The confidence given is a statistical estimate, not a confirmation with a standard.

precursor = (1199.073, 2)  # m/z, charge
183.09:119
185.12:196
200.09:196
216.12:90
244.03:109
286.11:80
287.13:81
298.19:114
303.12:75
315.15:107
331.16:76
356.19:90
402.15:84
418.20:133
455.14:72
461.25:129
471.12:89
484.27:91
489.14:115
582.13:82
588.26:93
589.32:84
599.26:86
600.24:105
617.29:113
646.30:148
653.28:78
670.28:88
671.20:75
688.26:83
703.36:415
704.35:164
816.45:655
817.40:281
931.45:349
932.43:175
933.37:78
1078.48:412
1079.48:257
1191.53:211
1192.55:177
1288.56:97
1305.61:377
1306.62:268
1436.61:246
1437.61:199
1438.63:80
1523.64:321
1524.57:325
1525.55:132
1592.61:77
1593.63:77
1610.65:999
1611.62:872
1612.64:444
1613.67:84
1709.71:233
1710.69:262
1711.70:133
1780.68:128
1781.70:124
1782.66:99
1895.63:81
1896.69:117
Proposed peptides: {"AQSSQDAVSSMNLFDLGGQYLR(+10)": "99%"}
Modified residues: a heavy SILAC label on R22 | Chemical formula: C95[13C]6H159N25[15N]4O36S | Calculated mass: 2396.1306 Da | Matched intensity: 77% | Protein match: Poly(U)-binding-splicing factor PUF60 (PUF60, Q9UHX1) | Location: 277-298 | Measured neutral mass: 2396.131 Da | Order not shown by the fragments: A1-Q2, S4-D6, G18-Q19
Labelled peaks: 185.12 (y1); 298.19 (y2); 461.25 (y3); 646.30 (y5); 703.36 (y6); 816.45 (y7); 931.45 (y8); 1078.48 (y9); 1191.53 (y10); 1305.61 (y11); 653.28 (y11^2); 1436.61 (y12); 1523.64 (y13); 1610.65 (y14); 1709.71 (y15); 200.09 (b2); 287.13 (b3); 617.29 (b6); 688.26 (b7); 1288.56 (y11-17); 1592.61 (y14-18); 183.09 (b2-17); 356.19 (b4-18); 484.27 (b5-18); 599.26 (b6-18); 600.24 (b6-17); 670.28 (b7-18); 1780.68 (y16 or a18); 704.35 (y6 M+1); 817.40 (y7 M+1); 932.43 (y8 M+1); 1079.48 (y9 M+1); 1192.55 (y10 M+1); 1306.62 (y11 M+1); 1437.61 (y12 M+1); 1524.57 (y13 M+1); 1611.62 (y14 M+1); 1710.69 (y15 M+1)

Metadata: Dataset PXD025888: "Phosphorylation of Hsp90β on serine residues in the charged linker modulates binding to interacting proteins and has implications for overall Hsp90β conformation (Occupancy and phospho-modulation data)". The sample comes from Homo sapiens. The mass spectrometer was Orbitrap Fusion. Fragments were measured at unit resolution, so match them within 0.5 m/z.